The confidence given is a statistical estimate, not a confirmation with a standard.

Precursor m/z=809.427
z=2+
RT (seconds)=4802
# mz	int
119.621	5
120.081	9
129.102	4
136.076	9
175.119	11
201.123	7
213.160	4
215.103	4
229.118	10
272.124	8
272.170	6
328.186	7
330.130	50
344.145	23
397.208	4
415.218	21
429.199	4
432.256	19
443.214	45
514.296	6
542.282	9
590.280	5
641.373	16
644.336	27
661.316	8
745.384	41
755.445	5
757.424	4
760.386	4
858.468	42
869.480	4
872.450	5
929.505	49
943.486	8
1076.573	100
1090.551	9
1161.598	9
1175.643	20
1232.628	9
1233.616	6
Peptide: VDDLVFAITPDASVR - 0.99
Chemical formula: C72H116N18O24
Calculated mass: 1616.8410 Da
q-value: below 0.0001
Protein match: Extracellular solute-binding protein, family 5 (Pden_1671, A1B2M4)
Measured neutral mass: 1616.839 Da
Labelled peaks: immonium F = 120.081 | y_1 = 175.119 | internal-DL-28 = 201.123 | internal-LV = 213.160 | b_2 = 215.103 | internal-DL = 229.118 | internal-DLV = 328.186 | b_3 = 330.130 | internal-DDL = 344.145 | a_4 = 415.218 | y_4 = 432.256 | b_4 = 443.214 | b_5 = 542.282 | y_6 = 644.336 | y_7 = 745.384 | b_7 = 760.386 | y_8 = 858.468 | y_9 = 929.505 | y_10 = 1076.573 | y_11 = 1175.643

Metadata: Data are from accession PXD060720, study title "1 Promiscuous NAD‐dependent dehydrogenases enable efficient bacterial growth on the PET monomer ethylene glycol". Sample organism: Paracoccus denitrificans SD1. Sample conditions: material: cells. Protease for the digest: trypsin. Acquisition details: instrument Orbitrap Exploris 480, fragmentation HCD.